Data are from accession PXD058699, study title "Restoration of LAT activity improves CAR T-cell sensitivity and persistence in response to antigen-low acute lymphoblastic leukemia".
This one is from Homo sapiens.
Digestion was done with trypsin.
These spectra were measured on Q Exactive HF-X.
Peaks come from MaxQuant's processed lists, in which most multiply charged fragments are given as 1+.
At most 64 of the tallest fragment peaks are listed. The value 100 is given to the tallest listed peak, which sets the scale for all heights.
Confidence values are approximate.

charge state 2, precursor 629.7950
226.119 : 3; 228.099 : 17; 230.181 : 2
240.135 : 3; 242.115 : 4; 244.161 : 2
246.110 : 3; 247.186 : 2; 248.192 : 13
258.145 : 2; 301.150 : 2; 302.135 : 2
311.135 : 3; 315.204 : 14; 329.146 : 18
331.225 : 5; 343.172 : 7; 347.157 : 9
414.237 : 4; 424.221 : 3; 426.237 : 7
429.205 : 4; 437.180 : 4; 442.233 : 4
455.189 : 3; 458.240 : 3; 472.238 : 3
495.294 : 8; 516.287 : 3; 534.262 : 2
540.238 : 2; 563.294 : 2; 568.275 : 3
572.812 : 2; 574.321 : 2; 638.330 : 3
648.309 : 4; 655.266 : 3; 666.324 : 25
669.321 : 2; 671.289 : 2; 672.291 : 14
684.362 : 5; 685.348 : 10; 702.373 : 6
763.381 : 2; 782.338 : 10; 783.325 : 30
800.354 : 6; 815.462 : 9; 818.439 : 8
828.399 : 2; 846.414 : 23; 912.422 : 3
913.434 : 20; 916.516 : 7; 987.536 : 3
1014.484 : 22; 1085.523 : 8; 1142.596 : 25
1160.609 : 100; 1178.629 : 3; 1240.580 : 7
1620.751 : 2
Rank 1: EGRPPEPT[Phospho]PAK
Confidence: high, 99%
Not ruled out: none
Mods: phosphorylation on T8
Theoretical neutral mass: 1257.5755 Da
Mass error: -0.0 ppm
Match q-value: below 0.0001
Protein: Serine/arginine repetitive matrix protein 2 (SRRM2, Q9UQ35)
Residues: 2592-2602
Precursor neutral mass: 1257.575 Da
Residues whose order the peaks leave open: E1-R3, P4-E6, P9-K11
Annotation:
mz,ion
315.204,y3
343.172,b3
472.238,b9-H3PO4²⁺
495.294,y5-H3PO4
516.287,y10-H3PO4²⁺
638.330,a6
648.309,b6-H2O
666.324,b6
763.381,b7
818.439,y8-H3PO4
846.414,b8-H3PO4
1014.484,b10-H3PO4